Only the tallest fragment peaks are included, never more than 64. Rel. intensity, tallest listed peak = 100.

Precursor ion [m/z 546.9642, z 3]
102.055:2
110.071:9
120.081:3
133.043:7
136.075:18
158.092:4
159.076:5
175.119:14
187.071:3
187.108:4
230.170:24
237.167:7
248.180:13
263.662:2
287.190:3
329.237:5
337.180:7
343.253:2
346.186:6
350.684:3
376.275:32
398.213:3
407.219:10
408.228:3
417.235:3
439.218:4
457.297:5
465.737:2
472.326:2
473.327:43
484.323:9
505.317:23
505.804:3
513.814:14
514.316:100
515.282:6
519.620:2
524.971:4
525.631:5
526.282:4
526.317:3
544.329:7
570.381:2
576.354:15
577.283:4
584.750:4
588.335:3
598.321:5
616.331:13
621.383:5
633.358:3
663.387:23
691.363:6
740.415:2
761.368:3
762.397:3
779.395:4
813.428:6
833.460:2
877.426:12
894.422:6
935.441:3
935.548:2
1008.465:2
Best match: (tmt)-LNSM(ox)ADVSAEK(tmt), probability 0.99
Elemental formula: C63[13C]8H121N15[15N]2O24S; Calculated mass: 1637.8700 Da; Precursor mass error: +0.5 ppm
Peak assignments:
102.06	E immonium
230.17	whole tag
343.25	b1
376.28	y1
457.30	b2
505.32	y2
525.63	precursor-CH4SO+++
526.32	b3-H2O
544.33	b3
576.35	y3
663.39	y4
691.36	b4
762.40	b5
813.43	b6-CH4SO
877.43	b6
Further peaks fit a co-eluting peptide: (tmt)-AM(ox)ELNPDHPLVR/3 at m/z 546.29, with y1 175.12, y4 484.32, b3 577.28, y5 621.38, y7 833.46

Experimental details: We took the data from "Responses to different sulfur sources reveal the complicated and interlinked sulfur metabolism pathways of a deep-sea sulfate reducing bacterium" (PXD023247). Organism(s): Oceanidesulfovibrio marinus. Sample details: run type: fraction series; strain: CS1; material: cells. Protein cleavage by trypsin. Measured on Q Exactive Plus (HCD).